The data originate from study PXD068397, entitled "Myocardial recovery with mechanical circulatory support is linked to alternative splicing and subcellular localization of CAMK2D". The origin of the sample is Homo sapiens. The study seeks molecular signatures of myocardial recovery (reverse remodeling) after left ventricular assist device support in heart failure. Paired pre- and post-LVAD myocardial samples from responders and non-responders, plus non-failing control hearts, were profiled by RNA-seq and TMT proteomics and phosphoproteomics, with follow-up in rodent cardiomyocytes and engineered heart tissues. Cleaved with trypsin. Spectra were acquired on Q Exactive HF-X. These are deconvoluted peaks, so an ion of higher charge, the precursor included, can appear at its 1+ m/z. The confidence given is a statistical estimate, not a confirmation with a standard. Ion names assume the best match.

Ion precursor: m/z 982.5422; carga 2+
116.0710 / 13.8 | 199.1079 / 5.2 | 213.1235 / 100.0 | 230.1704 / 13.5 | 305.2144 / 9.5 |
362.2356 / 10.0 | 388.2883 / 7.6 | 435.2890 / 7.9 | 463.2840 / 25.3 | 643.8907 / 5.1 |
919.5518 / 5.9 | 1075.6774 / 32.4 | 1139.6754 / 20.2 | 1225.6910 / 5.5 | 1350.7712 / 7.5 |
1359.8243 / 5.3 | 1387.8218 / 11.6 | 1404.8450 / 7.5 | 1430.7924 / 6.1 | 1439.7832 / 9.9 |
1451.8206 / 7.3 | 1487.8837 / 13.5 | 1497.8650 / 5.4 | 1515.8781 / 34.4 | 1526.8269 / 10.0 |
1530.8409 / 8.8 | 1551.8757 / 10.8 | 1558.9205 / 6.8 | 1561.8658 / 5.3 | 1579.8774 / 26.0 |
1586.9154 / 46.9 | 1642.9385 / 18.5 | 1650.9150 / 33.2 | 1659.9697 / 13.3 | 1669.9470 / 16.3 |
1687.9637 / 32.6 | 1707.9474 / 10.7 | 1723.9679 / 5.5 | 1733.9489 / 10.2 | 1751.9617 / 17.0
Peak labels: 116.0710 = y(1), 213.1235 = y(2), 362.2356 = b(1), 463.2840 = b(2), 1139.6754 = b(5), 1350.7712 = b(7), 1451.8206 = b(8), 1579.8774 = b(9), 1650.9150 = b(10), 1751.9617 = b(11), 1075.6774 = b(5)-CH4SO, 1387.8218 = b(8)-CH4SO, 1515.8781 = b(9)-CH4SO, 1561.8658 = b(9)-H2O, 1586.9154 = b(10)-CH4SO, 1687.9637 = b(11)-CH4SO, 1733.9489 = b(11)-H2O, 435.2890 = a(2), 1551.8757 = a(9), 1723.9679 = a(11), 199.1079 = internal TP, 305.2144 = cleaved tag
Suggested sequence: [TMTpro]-GTPM[Oxidation]K[TMTpro]PNTQATPP (prob. 99%)
Modifications: a TMTpro tag on the N-terminus, oxidation on M4 and a TMTpro tag on K5
Formula: C73[13C]14H144N18[15N]4O26S
Residues whose order the peaks leave open: P3-K5, P6-N7